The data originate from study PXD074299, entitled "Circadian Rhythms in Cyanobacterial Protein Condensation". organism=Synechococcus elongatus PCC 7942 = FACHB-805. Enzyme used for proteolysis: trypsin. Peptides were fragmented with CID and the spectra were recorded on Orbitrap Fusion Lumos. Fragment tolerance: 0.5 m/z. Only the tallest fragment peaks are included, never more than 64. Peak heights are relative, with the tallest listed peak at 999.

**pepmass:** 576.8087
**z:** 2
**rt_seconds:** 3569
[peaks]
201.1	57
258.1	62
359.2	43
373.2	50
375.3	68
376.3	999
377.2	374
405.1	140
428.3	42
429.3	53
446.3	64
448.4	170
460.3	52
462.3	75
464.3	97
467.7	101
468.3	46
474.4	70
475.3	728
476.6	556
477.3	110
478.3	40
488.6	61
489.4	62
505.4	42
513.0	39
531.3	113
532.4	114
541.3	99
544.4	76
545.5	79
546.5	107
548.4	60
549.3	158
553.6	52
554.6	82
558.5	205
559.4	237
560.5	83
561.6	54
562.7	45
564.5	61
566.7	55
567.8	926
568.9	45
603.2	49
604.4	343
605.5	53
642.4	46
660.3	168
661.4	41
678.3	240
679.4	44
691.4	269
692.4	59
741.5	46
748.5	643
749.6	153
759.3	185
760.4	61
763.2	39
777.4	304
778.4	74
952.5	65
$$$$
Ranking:
1. AEGFGSEVK(tmt)	99%
Chemical formula: C48[13C]4H82N11[15N]O17
Calculated mass: 1151.6025 Da
Precursor error: +0.3 ppm
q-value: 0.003
Observed mass: 1151.603 Da
Ion assignments: y1 +K(tmt) = 376.3, y2 +V = 475.3, y3 +E = 604.4, y4 +S = 691.4, y5 +G = 748.5, y6++ +F = 448.4, y7 +G = 952.5, y7++ = 476.6, y8++ +E = 541.3, b2 +AE = 201.1, b3 +G = 258.1, b4 +F = 405.1, b5 +G = 462.3, b6 +S = 549.3, b7 +E = 678.3, b8 +V = 777.4, y1-NH3 = 359.2, y8-H2O++ = 532.4, b7-H2O = 660.3, b8-H2O = 759.3, precursor-H2O++ = 567.8, y3 isotope = 605.5, b7-H2O isotope = 661.4, b7 isotope = 679.4, y4 isotope = 692.4, y5 isotope = 749.6, b8-H2O isotope = 760.4, b8 isotope = 778.4